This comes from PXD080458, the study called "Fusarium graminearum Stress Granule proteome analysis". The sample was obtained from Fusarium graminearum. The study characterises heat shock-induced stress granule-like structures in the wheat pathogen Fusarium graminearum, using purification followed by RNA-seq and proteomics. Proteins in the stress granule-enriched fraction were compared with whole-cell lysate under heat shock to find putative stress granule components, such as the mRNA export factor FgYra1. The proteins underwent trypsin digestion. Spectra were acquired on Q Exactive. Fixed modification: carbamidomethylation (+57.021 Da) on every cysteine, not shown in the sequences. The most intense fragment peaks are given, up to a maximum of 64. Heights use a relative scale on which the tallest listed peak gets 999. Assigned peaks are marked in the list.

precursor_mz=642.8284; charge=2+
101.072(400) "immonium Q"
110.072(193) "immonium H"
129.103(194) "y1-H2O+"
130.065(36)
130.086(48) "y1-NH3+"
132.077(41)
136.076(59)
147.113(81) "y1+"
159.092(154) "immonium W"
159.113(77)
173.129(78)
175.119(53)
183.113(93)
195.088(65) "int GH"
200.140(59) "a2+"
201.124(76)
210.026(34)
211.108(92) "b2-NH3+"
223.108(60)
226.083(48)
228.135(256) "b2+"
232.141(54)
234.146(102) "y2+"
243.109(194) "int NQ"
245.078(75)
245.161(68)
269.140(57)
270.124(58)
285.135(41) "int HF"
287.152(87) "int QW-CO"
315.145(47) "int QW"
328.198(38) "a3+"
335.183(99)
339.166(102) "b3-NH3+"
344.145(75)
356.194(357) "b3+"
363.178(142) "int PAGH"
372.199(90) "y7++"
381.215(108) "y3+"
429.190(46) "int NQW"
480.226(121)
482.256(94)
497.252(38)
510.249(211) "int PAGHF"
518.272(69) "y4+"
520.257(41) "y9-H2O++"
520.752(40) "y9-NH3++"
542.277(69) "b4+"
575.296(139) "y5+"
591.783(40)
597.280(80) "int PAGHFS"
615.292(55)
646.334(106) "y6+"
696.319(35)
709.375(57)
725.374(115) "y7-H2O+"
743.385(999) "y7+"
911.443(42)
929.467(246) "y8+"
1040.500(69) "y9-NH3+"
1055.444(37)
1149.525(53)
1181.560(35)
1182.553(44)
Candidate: LNQWPAGHFSK
How sure: firm, 99%
Alternative assignments: nothing close
Modified residues: none | Molecular formula: C60H85N17O15 | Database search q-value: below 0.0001 | Stretches of unproven order: L1-N2